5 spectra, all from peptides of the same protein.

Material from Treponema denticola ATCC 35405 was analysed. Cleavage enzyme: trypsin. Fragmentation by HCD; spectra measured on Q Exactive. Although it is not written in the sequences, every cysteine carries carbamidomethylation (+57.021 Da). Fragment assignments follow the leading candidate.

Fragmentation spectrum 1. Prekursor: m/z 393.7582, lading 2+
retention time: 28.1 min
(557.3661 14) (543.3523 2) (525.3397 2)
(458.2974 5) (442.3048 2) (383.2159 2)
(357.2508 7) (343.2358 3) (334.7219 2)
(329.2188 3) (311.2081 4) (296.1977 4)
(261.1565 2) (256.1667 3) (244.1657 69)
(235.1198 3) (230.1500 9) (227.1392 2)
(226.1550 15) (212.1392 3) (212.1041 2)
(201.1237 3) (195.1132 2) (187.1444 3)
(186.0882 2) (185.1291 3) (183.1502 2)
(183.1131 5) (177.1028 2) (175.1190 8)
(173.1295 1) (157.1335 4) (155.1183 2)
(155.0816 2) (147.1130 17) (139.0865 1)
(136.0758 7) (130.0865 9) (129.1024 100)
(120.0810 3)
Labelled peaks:
y1-H2O 129.1024
y1-NH3 130.0865
y1 147.1130
int VT-CO 173.1295
int VT-H2O 183.1131
int VT 201.1237
b2-H2O 212.1392
y2-H2O 226.1550
y2-NH3 227.1392
b2 230.1500
y2 244.1657
b3-H2O 311.2081
b3 329.2188
y6-NH3^2 334.7219
y6^2 343.2358
y3 357.2508
int KVTL 442.3048
y4 458.2974
b5-H2O 525.3397
b5 543.3523
y5 557.3661
Candidate: TKVTLPK [99%]

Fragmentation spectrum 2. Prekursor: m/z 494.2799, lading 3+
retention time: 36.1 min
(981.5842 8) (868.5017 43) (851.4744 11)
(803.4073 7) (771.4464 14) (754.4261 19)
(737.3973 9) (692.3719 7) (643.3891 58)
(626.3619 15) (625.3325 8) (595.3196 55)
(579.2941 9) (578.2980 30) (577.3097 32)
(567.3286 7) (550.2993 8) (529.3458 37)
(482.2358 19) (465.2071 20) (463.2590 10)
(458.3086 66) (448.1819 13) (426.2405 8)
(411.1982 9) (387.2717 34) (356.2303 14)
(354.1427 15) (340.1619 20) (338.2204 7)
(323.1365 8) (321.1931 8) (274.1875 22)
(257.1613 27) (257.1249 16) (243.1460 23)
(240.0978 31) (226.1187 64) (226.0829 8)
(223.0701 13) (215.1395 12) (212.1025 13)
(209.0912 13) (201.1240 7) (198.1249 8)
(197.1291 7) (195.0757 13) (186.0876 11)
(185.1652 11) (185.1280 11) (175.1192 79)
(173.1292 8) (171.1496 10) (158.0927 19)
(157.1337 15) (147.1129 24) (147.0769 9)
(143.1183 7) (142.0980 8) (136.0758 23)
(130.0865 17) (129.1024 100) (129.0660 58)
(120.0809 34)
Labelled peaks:
int AI-CO 157.1337
y1-NH3 158.0927
y1 175.1192
int AI 185.1280
int NA 186.0876
int PQ-CO 198.1249
int PQ 226.1187
b2-H2O 240.0978
int NK 243.1460
int NAA 257.1249
y2-NH3 257.1613
y2 274.1875
int PQN 340.1619
b3-H2O 354.1427
int NKL 356.2303
y3 387.2717
int PQNA 411.1982
y8-NH3^2 426.2405
y4 458.3086
b4-H2O 482.2358
y5 529.3458
b5-H2O 595.3196
y6-NH3 626.3619
y6 643.3891
b6-H2O 692.3719
y7-NH3 754.4261
y7 771.4464
y8-NH3 851.4744
y8 868.5017
y9 981.5842
Candidate: EQNKLPQNAAIVR [99%]

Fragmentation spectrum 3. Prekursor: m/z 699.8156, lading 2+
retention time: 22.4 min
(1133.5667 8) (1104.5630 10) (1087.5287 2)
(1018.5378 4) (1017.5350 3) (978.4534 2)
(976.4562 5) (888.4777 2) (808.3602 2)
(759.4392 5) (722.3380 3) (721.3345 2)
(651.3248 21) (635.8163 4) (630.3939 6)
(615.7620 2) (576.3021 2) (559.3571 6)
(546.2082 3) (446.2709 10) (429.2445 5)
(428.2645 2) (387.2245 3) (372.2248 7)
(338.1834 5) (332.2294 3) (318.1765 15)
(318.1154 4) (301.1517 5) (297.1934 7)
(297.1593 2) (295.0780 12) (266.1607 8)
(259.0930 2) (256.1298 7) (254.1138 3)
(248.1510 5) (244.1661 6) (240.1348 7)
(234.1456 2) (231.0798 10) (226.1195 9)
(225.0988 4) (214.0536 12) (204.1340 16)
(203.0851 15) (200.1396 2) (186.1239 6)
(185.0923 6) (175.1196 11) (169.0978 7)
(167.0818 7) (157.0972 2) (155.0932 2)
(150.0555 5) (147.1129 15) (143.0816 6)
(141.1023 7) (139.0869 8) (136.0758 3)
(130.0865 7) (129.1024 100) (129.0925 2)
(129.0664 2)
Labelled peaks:
y1-H2O 129.1024
y1-NH3 130.0865
y1 147.1129
y2-H2O 186.1239
y2 204.1340
b2-CH4SO 231.0798
b2 295.0780
y3-NH3 301.1517
y3 318.1765
y4-H2O 428.2645
y4-NH3 429.2445
y4 446.2709
y5 559.3571
y6 630.3939
y7 759.4392
y8 888.4777
y10-NH3 1087.5287
y10 1104.5630
Candidate: M[+15.9949]M[+15.9949]SEEEALKNGK [99%]
Probable second peptide in the scan: HKDSLIEDEKGK (2+), giving b2 266.1607, y3 332.2294, y5 576.3021, y9 1018.5378, y10 1133.5667

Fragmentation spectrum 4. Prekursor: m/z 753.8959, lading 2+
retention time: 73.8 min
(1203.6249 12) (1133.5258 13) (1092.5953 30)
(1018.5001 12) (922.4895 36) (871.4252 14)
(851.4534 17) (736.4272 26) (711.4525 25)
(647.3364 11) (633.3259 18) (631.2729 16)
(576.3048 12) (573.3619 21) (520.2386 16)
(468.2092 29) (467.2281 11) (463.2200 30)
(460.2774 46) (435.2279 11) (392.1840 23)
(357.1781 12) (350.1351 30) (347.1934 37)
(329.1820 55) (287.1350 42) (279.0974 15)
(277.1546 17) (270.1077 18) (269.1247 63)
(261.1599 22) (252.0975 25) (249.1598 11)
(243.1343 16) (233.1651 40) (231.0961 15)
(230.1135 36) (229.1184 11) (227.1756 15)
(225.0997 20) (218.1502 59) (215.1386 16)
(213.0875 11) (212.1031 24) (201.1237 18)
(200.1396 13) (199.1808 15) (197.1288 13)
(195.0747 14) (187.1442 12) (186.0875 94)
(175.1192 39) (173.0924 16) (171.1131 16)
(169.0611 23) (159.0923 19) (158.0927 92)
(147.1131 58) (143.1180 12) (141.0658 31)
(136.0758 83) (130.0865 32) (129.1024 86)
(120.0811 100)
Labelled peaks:
y1-H2O 129.1024
y1-NH3 130.0865
Y immonium 136.0758
int GL-CO 143.1180
y1 147.1131
a2 158.0927
b2-NH3 169.0611
int GL 171.1131
int AT 173.0924
b2 186.0875
int LI-CO 199.1808
y2-H2O 200.1396
y2-NH3 201.1237
int TQ-H2O 212.1031
int IE-CO 215.1386
y2 218.1502
int LI 227.1756
int TQ 230.1135
int IE 243.1343
int YL-CO 249.1598
b3-H2O 269.1247
b3-NH3 270.1077
int YL 277.1546
int DY 279.0974
b3 287.1350
y3-H2O 329.1820
y3 347.1934
int ADY 350.1351
int GLAD 357.1781
int DYL 392.1840
y4 460.2774
int LADY 463.2200
y5 573.3619
y6 736.4272
y7 851.4534
y8 922.4895
y10 1092.5953
y11-NH3 1203.6249
Candidate: NATQGLADYLIEAK [99%]

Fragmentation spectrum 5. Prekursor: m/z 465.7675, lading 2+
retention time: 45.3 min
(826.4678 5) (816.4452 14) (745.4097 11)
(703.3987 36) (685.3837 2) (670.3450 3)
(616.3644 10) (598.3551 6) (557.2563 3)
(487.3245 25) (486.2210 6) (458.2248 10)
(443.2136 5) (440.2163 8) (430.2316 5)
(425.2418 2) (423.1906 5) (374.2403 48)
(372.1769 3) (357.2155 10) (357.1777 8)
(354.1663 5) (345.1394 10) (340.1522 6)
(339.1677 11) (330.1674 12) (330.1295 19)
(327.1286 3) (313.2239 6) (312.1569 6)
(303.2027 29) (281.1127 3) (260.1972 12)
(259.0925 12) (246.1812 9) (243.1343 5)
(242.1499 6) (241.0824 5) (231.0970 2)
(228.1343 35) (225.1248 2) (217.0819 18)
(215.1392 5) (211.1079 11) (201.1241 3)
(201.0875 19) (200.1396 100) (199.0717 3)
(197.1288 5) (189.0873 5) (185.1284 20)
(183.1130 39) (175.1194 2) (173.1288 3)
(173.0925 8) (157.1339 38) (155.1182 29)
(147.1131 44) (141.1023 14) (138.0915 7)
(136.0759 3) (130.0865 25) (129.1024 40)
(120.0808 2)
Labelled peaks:
y1-H2O 129.1024
y1-NH3 130.0865
y1 147.1131
int IA-CO 157.1339
int LS-CO 173.1288
int LS-H2O 183.1130
int IA 185.1284
int SE-CO 189.0873
int SE-H2O 199.0717
a2 200.1396
int LS 201.1241
b2-NH3 211.1079
int EI-CO 215.1392
int SE 217.0819
int EI-H2O 225.1248
b2 228.1343
int IAG 242.1499
int EI 243.1343
y2 246.1812
y3 303.2027
int LSE-H2O 312.1569
int LSE 330.1674
y4-NH3 357.2155
y4 374.2403
y5 487.3245
y6-H2O 598.3551
y6 616.3644
y7-H2O 685.3837
y7 703.3987
Candidate: NLSEIAGVK [99%]

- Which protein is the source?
  Phosphohexose mutase family protein (TDE_1998, Q73L67).

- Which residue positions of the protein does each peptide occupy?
  NATQGLADYLIEAK (71-84), MMSEEEALKNGK (192-203), EQNKLPQNAAIVR (347-359), NLSEIAGVK (488-496), TKVTLPK (518-524).

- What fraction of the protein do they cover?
  55/587 residues (9%).